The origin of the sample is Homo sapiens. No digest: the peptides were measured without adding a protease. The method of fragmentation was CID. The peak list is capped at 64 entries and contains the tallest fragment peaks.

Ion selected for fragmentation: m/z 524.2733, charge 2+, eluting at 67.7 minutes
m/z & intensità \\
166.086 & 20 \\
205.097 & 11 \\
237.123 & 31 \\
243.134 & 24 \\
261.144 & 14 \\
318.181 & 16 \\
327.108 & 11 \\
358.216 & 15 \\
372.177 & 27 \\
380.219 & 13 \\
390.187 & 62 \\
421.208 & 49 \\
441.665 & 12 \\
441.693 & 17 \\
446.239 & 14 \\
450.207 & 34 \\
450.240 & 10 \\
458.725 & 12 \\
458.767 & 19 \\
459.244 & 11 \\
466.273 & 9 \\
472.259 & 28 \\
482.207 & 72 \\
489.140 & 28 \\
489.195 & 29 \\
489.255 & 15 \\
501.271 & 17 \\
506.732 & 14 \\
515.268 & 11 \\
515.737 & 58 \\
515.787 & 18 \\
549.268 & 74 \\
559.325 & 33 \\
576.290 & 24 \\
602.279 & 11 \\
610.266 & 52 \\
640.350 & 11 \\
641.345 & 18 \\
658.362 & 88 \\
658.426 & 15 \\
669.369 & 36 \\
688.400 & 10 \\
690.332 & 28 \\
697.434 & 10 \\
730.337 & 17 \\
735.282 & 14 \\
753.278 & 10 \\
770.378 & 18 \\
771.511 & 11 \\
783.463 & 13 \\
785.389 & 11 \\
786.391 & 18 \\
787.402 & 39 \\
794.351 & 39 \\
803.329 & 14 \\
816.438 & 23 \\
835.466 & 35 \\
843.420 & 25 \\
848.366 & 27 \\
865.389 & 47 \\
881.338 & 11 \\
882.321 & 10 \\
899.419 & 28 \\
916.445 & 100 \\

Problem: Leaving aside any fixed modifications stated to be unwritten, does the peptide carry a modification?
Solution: No modification to report.

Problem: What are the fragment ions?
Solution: b8 (916.445), b6 (658.362), y3 (390.187), b7 (787.402), y6 (690.332), b4 (472.259), b8-NH3 (899.419), y3-H2O (372.177), y5 (576.290), y2-H2O (243.134), y7-NH3 (786.391), b7-NH3 (770.378), b3 (358.216), y4 (489.255), y2 (261.144), b6-H2O (640.350), prec-H2O^2 (515.268)

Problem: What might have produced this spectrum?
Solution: IMLNSVEEI, firm

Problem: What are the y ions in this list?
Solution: y2, y3, y4, y5 and y6.